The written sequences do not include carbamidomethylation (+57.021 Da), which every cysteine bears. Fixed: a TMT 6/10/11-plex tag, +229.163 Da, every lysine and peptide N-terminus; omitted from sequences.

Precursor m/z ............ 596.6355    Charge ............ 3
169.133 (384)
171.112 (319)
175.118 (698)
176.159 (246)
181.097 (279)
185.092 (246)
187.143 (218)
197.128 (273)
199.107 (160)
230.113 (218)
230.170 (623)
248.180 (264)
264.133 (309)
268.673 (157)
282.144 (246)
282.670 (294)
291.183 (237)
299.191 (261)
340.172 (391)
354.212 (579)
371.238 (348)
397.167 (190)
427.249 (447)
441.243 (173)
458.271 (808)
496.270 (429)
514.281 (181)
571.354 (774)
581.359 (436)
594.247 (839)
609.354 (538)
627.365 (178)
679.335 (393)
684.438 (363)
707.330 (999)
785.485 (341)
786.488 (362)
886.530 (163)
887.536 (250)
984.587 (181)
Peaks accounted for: 707.330 (b(4)-H3PO4), 594.247 (b(3)-H3PO4), 458.271 (y(4)), 571.354 (y(5)), 175.118 (y(1)), 230.170 (whole tag), 354.212 (y(3)-NH3), 427.249 (b(2)-H3PO4), 169.133 (internal PV-CO), 684.438 (y(6)), 371.238 (y(3)), 785.485 (y(7)), 171.112 (internal PT-CO), 181.097 (internal PT-H2O), 197.128 (internal PV), 185.092 (internal SP), 397.167 (b(1)), 441.243 (y(4)-NH3), 886.530 (y(8)), 199.107 (internal PT)
Best match: S(+79.97)QS(+79.97)LPTTLLSPVR
Chance of being right: 50%
Alternatives: S(+79.97)QSLPT(+79.97)TLLSPVR (confidence 45%)
Taxon: Homo sapiens

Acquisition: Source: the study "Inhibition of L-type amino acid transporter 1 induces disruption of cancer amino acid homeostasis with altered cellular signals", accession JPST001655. Source species: Homo sapiens. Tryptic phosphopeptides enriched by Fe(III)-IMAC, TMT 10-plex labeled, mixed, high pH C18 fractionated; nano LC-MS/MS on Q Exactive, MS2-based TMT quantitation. Conditions of this sample: material: biliary tract cancer cells; strain: KKU-213; time: 30 min; extract: Fe(III)-IMAC phosphopeptide enrichment. The proteins were cleaved with trypsin. Acquisition was done on Q Exactive.